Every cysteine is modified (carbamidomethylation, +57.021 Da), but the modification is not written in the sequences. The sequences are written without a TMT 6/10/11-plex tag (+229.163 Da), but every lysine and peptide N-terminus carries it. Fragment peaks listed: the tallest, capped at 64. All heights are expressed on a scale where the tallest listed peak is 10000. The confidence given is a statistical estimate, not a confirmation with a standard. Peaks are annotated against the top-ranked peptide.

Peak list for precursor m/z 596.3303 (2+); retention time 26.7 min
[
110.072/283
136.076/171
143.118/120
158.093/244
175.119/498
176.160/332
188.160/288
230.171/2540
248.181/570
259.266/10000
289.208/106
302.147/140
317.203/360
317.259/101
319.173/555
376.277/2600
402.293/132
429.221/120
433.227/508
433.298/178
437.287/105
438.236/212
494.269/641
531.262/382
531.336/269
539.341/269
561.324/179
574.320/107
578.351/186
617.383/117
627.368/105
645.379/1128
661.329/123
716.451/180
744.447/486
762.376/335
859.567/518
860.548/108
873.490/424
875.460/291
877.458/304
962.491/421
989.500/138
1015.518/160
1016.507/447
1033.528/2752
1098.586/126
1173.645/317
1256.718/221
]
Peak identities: [(175.119, "y1 +R"), (319.173, "y3 +SG"), (661.329, "y6 +NVE"), (762.376, "y7 +T"), (875.460, "y8 +I"), (438.236, "y8^2"), (317.203, "b1 +S"), (531.336, "b3 +IT"), (645.379, "b4 +N"), (744.447, "b5 +V"), (873.490, "b6 +E"), (158.093, "y1-NH3"), (302.147, "y3-NH3"), (627.368, "b4-H2O"), (289.208, "a1"), (402.293, "a2"), (617.383, "a4"), (716.451, "a5"), (230.171, "tag ion")]
Best hit: SITNVESGR (firm, 99%)
Modifications: only the fixed ones | Molecular formula: C46[13C]4H87N14[15N]O18 | Matched intensity: 27% | Source protein: Glycine--tRNA ligase beta subunit (glyS, P54381) | Protein positions: 175-183 | Organism: Bacillus subtilis | Precursor neutral mass: 1190.646 Da | Termini: one end was not made by the enzyme | Order taken from the database: S7-G8

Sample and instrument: Taxonomy: Bacillus subtilis PY79. Conditions of this sample: strain: PY79; material: mature spores; extract: high pH reversed-phase peptide fraction; fraction: 2. The protein sample was treated with trypsin for digestion. The experiment used Orbitrap Fusion as its mass spectrometer.